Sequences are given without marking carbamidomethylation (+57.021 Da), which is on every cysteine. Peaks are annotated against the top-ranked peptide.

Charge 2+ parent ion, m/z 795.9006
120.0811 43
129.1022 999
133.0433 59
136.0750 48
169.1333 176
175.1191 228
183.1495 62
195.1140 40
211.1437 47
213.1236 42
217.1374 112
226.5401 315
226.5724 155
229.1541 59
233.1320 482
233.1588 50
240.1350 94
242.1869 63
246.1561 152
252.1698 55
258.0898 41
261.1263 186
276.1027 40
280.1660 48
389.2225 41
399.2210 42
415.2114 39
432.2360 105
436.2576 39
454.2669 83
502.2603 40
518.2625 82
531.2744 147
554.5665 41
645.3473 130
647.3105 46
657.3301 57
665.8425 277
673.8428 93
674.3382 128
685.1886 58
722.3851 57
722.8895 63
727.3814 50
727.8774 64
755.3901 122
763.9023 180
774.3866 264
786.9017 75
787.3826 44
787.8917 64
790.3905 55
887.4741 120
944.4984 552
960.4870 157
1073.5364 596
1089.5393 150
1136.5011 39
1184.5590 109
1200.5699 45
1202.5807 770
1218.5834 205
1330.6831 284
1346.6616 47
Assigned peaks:
* 175.1191 = y1 +R
* 246.1561 = y2 +A
* 432.2360 = y3 +W
* 645.3473 = y5 +NV
* 774.3866 = y6 +E
* 887.4741 = y7 +I
* 944.4984 = y8 +G
* 1073.5364 = y9 +E
* 1202.5807 = y10 +E
* 1330.6831 = y11 +K
* 665.8425 = y11 2+
* 722.3851 = y12 2+ +L
* 261.1263 = b2 +M[+15.9949]L
* 389.2225 = b3 +K
* 518.2625 = b4 +E
* 647.3105 = b5 +E
* 415.2114 = y3-NH3
* 657.3301 = y11-NH3 2+
* 454.2669 = b4-CH4SO
* 233.1320 = a2
* 763.9023 = prec-CH4SO 2+
* 786.9017 = prec-H2O 2+
* 787.3826 = prec-NH3 2+
* 242.1869 = internal-LK
* 722.8895 = y12 2+ isotope
Candidate peptides: {"M[+15.9949]LKEEGIENVWAR": 0.99}
Modifications: oxidation on M1
Precursor error: -0.3 ppm
Bonds covered: 11 of 12
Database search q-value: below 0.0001
From protein: Serine-pyruvate aminotransferase/archaeal aspartate aminotransferase (Ferpe_0342, H9UAE0)
Protein positions: 252-264
Precursor neutral mass: 1589.787 Da

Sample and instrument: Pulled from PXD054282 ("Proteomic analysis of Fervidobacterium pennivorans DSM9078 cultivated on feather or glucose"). This one is from Fervidobacterium pennivorans DSM 9078. Sample conditions: strain: DSM 9078; genome: CP003260. Protease used: trypsin. Note that the instrument was Orbitrap Exploris 480.